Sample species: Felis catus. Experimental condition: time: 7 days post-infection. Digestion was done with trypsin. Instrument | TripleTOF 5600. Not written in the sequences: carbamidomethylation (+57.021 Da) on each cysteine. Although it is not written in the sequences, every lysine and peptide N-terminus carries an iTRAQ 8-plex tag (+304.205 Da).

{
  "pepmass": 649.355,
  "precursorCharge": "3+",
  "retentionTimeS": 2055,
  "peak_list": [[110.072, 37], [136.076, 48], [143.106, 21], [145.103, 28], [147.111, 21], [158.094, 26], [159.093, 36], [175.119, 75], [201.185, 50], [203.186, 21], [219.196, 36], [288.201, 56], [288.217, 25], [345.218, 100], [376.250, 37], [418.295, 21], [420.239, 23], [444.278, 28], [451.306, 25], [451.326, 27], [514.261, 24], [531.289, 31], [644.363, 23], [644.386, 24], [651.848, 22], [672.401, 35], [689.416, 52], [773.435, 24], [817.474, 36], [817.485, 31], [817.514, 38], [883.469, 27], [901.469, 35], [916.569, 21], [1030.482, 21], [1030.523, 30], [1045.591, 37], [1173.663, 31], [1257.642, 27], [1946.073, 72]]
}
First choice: RLDQVEQELNELR (almost certain)
Modified residues: only the fixed ones
Elemental formula: C75[13C]7H140N25[15N]O28
Share of listed intensity explained: 55%
Bond coverage: 9 of 12
Source protein: Structural maintenance of chromosomes protein (SMC3, A0ABI7W0R9)
Location: 839-851
Marked peaks:
y1-NH3 158.094
y1 175.119
y2 288.201
b3(2+) 345.218
y4-NH3 514.261
y4 531.289
y5 644.363
b8(2+) 651.848
b3-NH3 672.401
b3 689.416
b4 817.485
y7-H2O 883.469
y7 901.469
b5 916.569
y8 1030.523
b6 1045.591
b7 1173.663
y10 1257.642
prec 1946.073